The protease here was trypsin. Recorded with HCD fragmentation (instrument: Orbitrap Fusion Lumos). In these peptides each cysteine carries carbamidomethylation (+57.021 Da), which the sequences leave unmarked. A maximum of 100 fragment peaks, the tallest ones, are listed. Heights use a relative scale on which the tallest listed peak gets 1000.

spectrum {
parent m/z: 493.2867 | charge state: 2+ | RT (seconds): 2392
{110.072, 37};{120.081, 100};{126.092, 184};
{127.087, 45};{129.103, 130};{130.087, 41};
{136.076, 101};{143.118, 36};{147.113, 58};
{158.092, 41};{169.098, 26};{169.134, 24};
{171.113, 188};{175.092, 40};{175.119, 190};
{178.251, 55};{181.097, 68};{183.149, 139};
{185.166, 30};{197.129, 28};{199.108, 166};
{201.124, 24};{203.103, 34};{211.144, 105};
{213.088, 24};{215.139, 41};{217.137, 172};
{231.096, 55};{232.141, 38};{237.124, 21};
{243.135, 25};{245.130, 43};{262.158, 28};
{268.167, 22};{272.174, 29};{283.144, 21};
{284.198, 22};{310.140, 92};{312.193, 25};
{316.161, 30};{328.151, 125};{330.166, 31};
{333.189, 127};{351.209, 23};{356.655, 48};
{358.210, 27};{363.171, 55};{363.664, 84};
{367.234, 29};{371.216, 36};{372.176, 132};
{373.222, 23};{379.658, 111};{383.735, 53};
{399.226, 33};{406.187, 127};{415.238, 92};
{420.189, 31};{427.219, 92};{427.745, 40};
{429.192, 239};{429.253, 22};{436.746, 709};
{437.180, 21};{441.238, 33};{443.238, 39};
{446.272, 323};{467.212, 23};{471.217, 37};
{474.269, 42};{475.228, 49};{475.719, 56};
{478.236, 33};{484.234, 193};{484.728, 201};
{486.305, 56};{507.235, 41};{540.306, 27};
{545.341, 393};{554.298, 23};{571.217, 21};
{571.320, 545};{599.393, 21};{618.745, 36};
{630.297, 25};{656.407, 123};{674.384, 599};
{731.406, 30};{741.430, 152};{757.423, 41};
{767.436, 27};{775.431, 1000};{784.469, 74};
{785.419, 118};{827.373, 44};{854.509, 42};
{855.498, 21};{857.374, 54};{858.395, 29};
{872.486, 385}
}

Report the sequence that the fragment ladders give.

Precursor neutral mass is 984.559 Da (m/z 493.2867, charge state 2+).

We read the y series from the C-terminus, starting from water plus a proton (19.018):
y1 175.119: +156.101 = R
y2 232.141: +57.022 = G
y3 333.189: +101.048 = T
y4 446.272: +113.083 = L/I
y5 545.341: +99.069 = V
y6 674.384: +129.043 = E
y7 775.431: +101.047 = T
y8 872.486: +97.055 = P
MH+ - last y ion: 113.08 = L/I

b ladder as read from the N-terminus, with a proton (1.007) as the base:
b2 211.144: +210.137 = a gap that may be L/I + P (this step gives no order)
b3 312.193: +101.049 = T
b4 441.238: +129.045 = E
b5 540.306: +99.068 = V

IPTEVLTGR matches; calculated mass 984.560 Da. Caveat: nothing in these steps tells L from I.

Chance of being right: 99%
What each peak is:
  175.119 y_1
  232.141 y_2
  333.189 y_3
  446.272 y_4
  545.341 y_5
  674.384 y_6
  775.431 y_7
  872.486 y_8
  436.746 y_8++
  211.144 b_2
  312.193 b_3
  441.238 b_4
  540.306 b_5
  158.092 y_1-NH3
  316.161 y_3-NH3
  757.423 y_7-H2O
  427.745 y_8-H2O++
  183.149 a_2
  284.198 a_3
  171.113 internal PT-CO
  181.097 internal PT-H2O
  197.129 internal LT-H2O
  199.108 internal PT
  203.103 internal TE-CO
  213.088 internal TE-H2O
  215.139 internal LT
  231.096 internal TE
  310.140 internal PTE-H2O
  328.151 internal PTE
  330.166 internal TEV
  427.219 internal PTEV